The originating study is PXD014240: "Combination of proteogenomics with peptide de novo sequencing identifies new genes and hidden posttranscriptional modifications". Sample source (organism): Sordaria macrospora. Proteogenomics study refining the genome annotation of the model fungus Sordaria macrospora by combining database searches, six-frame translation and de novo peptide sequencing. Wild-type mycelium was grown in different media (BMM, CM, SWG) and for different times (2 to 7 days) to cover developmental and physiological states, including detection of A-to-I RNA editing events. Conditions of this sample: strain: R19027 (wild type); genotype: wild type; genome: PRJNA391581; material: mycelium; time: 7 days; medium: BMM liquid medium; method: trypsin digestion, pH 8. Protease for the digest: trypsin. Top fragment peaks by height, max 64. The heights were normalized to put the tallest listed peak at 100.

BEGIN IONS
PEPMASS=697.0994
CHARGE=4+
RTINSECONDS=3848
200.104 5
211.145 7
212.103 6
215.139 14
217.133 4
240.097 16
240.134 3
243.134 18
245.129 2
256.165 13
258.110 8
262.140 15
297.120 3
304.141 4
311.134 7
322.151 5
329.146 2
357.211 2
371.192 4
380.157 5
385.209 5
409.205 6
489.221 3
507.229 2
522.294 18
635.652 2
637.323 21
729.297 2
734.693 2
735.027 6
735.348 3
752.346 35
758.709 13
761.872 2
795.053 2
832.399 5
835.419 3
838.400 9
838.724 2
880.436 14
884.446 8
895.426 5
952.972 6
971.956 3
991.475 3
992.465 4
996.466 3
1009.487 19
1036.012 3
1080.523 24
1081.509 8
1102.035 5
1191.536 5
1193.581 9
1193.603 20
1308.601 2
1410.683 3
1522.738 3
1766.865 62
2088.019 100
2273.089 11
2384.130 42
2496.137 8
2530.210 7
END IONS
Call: AALEQANPSHPFLTDLAEKN(deam)DLFDK
Conf.: confident
Theoretical neutral mass: 2784.3606 Da; Precursor error: +2.8 ppm; Matched intensity: 81%; Cleavages seen: 17 of 24; Protein match: Coatomer subunit epsilon (SMACR_02690, A0A8S9A5W7); Order not fixed by the main ion series: A1-L3, P8-H10, L13-D15, D24-K25
Assignments: {"200.104": "internal QA", "212.103": "internal NP", "215.139": "internal LT", "217.133": "internal PF-CO", "240.097": "internal EQ-H2O", "243.134": "internal LE", "245.129": "internal PF", "256.165": "b3", "258.110": "internal EQ", "262.140": "y2", "304.141": "internal PSH-H2O", "311.134": "internal EQA-H2O", "322.151": "internal PSH", "329.146": "internal EQA", "357.211": "a4", "371.192": "internal LEQ", "385.209": "b4", "409.205": "y3", "522.294": "y4", "637.323": "y5", "734.693": "y19+++", "735.027": "y19+++ M+1", "752.346": "y6", "761.872": "y13++", "835.419": "y14++", "880.436": "y7", "991.475": "y8-H2O", "992.465": "y8-NH3", "1009.487": "y8", "1036.012": "y18-NH3++", "1080.523": "y9", "1193.603": "y10", "1522.738": "y13", "1766.865": "y15", "2088.019": "y18", "2273.089": "y20", "2384.130": "y21-NH3", "2530.210": "y22"}